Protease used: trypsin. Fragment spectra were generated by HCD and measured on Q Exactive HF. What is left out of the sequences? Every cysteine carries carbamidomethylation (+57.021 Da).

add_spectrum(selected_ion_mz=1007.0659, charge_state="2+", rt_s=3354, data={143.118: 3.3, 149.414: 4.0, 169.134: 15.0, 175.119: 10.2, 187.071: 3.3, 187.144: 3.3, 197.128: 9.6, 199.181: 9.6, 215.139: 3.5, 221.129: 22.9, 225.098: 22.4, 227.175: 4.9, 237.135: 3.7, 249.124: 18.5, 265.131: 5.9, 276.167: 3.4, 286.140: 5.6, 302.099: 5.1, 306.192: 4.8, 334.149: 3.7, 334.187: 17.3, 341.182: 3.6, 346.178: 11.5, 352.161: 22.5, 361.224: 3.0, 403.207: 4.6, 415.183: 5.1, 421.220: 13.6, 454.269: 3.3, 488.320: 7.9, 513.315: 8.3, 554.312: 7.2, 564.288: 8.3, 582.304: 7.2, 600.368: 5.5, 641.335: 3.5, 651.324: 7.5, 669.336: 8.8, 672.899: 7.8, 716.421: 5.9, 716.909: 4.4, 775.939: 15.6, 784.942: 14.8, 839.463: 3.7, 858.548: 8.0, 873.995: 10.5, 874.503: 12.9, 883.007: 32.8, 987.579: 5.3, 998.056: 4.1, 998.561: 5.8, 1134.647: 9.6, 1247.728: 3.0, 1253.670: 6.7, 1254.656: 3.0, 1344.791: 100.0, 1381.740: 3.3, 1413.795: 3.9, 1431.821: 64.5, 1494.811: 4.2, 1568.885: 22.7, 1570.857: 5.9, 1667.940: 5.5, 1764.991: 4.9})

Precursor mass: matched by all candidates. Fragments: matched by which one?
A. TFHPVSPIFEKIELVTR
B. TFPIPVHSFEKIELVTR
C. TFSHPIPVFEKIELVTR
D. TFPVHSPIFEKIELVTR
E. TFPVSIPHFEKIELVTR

Candidate D, TFPVHSPIFEKIELVTR. Matching the b and y ions to the spectrum gives 16 for A, 11 for B, 9 for C, 20 for D and 13 for E.

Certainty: very high, 99%
Ion assignments:
y1: 175.12
y2: 276.17
y4: 488.32
y7: 858.55
y8: 987.58
y9: 1134.65
y10: 1247.73
y11: 1344.79
y11²⁺: 672.90
y12: 1431.82
y12²⁺: 716.42
y13: 1568.89
y13²⁺: 784.94
y14: 1667.94
y15: 1764.99
y15²⁺: 883.01
b2: 249.12
b3: 346.18
b5: 582.30
b6: 669.34
y12-H2O: 1413.80
y13-H2O²⁺: 775.94
y15-H2O²⁺: 874.00
y15-NH3²⁺: 874.50
b5-H2O: 564.29
b6-H2O: 651.32
a2: 221.13
a5: 554.31
parent-H2O²⁺: 998.06
parent-NH3²⁺: 998.56
int(PV-CO): 169.13
int(PV): 197.13
int(HS): 225.10
int(VH): 237.14
int(PVH): 334.19
int(PVHS): 421.22